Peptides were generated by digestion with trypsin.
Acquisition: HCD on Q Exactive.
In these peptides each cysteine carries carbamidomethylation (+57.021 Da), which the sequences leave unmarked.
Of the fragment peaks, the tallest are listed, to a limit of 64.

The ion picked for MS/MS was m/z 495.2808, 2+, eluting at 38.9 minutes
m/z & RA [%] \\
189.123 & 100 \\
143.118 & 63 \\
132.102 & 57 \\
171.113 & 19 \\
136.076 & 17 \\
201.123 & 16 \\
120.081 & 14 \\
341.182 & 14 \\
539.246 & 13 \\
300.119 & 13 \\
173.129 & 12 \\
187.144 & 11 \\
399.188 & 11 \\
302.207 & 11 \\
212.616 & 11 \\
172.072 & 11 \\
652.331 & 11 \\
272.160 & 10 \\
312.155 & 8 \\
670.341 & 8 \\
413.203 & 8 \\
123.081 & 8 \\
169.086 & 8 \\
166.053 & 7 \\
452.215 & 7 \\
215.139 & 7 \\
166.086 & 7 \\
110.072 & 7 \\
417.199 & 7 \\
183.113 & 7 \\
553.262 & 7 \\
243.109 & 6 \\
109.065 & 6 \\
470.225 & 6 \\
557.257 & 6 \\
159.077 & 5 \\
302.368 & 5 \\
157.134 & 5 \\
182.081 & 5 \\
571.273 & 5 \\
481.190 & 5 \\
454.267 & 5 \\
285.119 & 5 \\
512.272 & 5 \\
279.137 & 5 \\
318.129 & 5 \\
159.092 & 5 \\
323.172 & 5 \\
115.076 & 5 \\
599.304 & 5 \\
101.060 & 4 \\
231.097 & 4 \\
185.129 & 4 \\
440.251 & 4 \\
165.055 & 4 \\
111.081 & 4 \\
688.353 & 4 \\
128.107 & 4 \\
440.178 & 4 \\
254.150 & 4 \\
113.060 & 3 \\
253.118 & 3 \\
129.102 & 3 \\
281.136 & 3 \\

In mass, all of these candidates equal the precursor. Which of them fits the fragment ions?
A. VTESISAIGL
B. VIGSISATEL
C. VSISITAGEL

A
Matching b and y ions: 6 for A, 1 for B and 1 for C.

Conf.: almost certain, 99%
Assigned peaks:
132.10,y1
171.11,y2-H2O
173.13,a2
183.11,b2-H2O
189.12,y2
201.12,b2
254.15,internal ISA-H2O
272.16,internal ISA
300.12,internal TES-H2O
302.21,y3
312.16,b3-H2O
318.13,internal TES
399.19,b4-H2O
417.20,b4
512.27,b5-H2O
599.30,b6-H2O
670.34,b7-H2O
688.35,b7